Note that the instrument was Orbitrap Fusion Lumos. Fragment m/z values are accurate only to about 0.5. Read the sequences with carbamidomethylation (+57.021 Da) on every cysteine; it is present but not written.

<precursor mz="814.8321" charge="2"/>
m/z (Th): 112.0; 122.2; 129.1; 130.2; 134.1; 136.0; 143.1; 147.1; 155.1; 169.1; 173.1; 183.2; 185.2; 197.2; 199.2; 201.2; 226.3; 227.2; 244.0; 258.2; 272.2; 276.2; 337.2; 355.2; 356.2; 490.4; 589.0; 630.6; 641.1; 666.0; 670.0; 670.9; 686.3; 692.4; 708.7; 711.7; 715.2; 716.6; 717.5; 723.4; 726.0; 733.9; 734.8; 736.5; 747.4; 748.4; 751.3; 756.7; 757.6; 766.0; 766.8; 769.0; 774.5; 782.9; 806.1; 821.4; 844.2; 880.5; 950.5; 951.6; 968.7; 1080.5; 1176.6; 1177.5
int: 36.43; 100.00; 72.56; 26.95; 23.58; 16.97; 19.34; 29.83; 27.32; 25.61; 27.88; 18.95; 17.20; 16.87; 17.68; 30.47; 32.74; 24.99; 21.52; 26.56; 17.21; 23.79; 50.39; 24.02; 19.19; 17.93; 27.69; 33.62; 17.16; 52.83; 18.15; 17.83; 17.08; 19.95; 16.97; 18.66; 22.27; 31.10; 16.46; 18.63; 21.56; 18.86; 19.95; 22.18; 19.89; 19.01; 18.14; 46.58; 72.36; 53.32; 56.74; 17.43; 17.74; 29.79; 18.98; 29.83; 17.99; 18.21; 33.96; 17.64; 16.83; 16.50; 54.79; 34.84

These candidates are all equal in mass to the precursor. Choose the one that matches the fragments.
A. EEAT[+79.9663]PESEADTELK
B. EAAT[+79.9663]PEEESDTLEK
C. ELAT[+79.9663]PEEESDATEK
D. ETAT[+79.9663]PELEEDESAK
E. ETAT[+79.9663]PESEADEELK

EAAT[+79.9663]PEEESDTLEK, labeled B. The counts of b and y ions that match are 2 for A, 11 for B, 2 for C, 3 for D and 1 for E.

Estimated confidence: very strong
Assignments:
129.1	y1-H2O
1176.6	y10
766.0	p-H3PO4²⁺
666.0	y12-H3PO4²⁺
1177.5	y10 iso1
950.5	y8
630.6	y11-H3PO4²⁺
201.2	b2
147.1	y1
821.4	y7
173.1	a2
589.0	y10²⁺
258.2	y2-H2O
355.2	b4-H3PO4
276.2	y2
692.4	y6
806.1	p-H2O²⁺
183.2	b2-H2O
490.4	y4
951.6	y8 iso1
272.2	b3